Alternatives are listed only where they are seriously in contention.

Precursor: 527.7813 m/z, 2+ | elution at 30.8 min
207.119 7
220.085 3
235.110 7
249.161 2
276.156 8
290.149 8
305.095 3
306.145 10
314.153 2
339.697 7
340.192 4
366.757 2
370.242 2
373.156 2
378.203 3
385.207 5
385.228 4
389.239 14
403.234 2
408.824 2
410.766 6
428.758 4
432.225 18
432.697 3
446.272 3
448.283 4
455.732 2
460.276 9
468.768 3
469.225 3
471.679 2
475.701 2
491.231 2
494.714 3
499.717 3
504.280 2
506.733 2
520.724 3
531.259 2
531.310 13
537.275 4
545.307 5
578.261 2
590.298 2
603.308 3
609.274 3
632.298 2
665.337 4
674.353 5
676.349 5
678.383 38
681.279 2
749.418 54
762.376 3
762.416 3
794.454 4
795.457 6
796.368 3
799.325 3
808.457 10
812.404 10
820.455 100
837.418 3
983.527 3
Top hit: AYAAFAALEK (99%)
Modified residues: none
Chemical formula: C50H75N11O14
Monoisotopic mass: 1053.5495 Da
Mass error: -1.4 ppm
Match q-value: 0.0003
Species: Sus scrofa
Order taken from the database: E9-K10
Interpreted peaks: b2 = 235.110 | y2 = 276.156 | internal AAF = 290.149 | b3 = 306.145 | y6(2+) = 339.697 | internal AALE = 385.207 | y3 = 389.239 | internal FAAL = 403.234 | y4 = 460.276 | y5 = 531.310 | y6 = 678.383 | y7 = 749.418 | y8 = 820.455 | y9 = 983.527

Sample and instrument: Sample: Sus scrofa domesticus. Sample details: strain: WSL (wild boar lung cell line); material: cells; genotype: overexpression of ASFV pI73R-GFP. Proteins were digested with trypsin. The experiment used timsTOF Pro as its mass spectrometer.